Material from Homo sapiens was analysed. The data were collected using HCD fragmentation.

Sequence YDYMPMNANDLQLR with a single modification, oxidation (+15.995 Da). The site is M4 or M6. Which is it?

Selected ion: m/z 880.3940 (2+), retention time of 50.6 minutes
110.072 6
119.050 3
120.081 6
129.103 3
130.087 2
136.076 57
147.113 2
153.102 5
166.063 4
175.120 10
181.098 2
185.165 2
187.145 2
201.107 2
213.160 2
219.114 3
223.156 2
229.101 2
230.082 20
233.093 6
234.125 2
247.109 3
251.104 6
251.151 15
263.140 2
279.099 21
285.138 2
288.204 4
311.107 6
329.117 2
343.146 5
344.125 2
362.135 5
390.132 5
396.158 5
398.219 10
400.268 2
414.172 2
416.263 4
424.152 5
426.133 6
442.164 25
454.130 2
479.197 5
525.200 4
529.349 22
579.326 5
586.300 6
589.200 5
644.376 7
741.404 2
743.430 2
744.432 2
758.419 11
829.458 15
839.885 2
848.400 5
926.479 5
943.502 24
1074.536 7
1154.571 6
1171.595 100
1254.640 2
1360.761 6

Placement on M4 fits y10++ at 586.300, y9 at 1074.536 and y10 at 1171.595; placement on M6 does not. It sits on M4: YDYM[+15.9949]PMNANDLQLR.

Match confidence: 99%
Labelled peaks: 1171.60 (y10), 136.08 (Y immonium), 442.16 (b3), 943.50 (y8), 529.35 (y4), 279.10 (b2), 829.46 (y7), 758.42 (y6), 175.12 (y1), 1074.54 (y9), 644.38 (y5), 251.10 (a2), 311.11 (internal YM[+15.9949]), 1154.57 (y10-NH3), 426.13 (internal DYM[+15.9949]), 586.30 (y10++), 926.48 (y8-NH3), 848.40 (p-CH4SO++), 343.15 (internal PMN), 589.20 (b4), 424.15 (b3-H2O), 416.26 (y3), 288.20 (y2), 525.20 (b4-CH4SO), 201.11 (internal PM-CO), 414.17 (a3), 1254.64 (y11-CH4SO), 229.10 (internal PM)